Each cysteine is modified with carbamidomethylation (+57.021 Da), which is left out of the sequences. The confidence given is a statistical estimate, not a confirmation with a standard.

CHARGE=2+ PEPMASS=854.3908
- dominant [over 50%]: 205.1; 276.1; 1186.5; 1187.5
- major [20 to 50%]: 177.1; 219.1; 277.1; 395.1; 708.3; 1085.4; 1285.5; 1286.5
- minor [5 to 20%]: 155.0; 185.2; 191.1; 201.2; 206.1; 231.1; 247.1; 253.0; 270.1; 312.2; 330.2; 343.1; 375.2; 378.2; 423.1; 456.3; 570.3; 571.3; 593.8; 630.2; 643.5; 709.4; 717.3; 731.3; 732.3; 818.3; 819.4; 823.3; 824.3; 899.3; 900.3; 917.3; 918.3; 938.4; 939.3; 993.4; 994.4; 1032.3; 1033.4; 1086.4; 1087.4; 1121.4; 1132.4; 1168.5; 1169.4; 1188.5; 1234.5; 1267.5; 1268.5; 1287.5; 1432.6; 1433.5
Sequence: GFAFVTFDDHDSVDK(+8), 0.99
Calculated mass: 1706.7668 Da; Backbone bonds with an ion: 12 of 14; Observed mass: 1706.767 Da
Matched peaks: 155.0 y1; 177.1 a2; 205.1 b2; 270.1 y2; 276.1 b3; 395.1 a4; 423.1 b4; 456.3 y4; 571.3 y5; 593.8 y10^2; 643.5 y11^2; 708.3 y6; 709.4 y6 isotope; 823.3 y7; 824.3 y7 isotope; 938.4 y8; 939.3 y8 isotope; 1085.4 y9; 1086.4 y9 isotope; 1168.5 y10-18; 1186.5 y10; 1187.5 y10 isotope; 1234.5 b11-18; 1267.5 y11-18; 1285.5 y11; 1286.5 y11 isotope; 1432.6 y12; 1433.5 y12 isotope

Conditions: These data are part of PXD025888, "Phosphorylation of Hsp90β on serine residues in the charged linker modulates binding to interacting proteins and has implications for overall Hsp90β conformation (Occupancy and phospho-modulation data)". Organism of origin: Homo sapiens. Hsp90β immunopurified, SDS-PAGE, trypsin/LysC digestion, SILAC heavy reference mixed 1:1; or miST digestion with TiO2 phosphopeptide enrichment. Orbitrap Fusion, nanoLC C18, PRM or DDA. Recorded on Orbitrap Fusion. Fragments were measured at unit resolution, so match them within 0.5 m/z.